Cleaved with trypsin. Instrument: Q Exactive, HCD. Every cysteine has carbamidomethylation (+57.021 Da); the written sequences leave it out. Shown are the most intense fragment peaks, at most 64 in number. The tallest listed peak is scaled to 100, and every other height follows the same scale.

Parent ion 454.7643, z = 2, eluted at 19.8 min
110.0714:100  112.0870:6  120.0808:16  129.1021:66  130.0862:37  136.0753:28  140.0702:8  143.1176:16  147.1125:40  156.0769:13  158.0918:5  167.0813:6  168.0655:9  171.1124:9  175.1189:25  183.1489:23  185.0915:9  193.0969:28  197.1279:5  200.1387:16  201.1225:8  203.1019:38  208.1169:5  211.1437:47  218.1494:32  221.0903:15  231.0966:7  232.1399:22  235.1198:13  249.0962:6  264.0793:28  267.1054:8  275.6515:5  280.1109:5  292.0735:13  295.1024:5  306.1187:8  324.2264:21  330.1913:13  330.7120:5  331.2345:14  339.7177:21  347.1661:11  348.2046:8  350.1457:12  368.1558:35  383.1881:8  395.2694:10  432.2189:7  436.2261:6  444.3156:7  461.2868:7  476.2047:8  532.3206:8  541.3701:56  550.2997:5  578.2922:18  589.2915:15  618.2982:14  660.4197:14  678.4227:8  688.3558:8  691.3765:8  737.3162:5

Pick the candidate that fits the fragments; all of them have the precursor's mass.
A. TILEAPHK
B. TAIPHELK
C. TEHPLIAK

The answer is TEHPLIAK, option C.

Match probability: 0.99
Peaks accounted for:
y1	147.1125
y2	218.1494
y3	331.2345
y4	444.3156
y5	541.3701
y6	678.4227
y6^2+	339.7177
b2	231.0966
b3	368.1558
b5	578.2922
b6	691.3765
y1-18	129.1021
y1-17	130.0862
y2-18	200.1387
y2-17	201.1225
b3-18	350.1457
a2	203.1019
a5	550.2997
internal PL-28	183.1489
internal PL	211.1437
internal HP	235.1198
internal PLI	324.2264
internal HPL	348.2046
internal HPLI	461.2868
imm. H	110.0714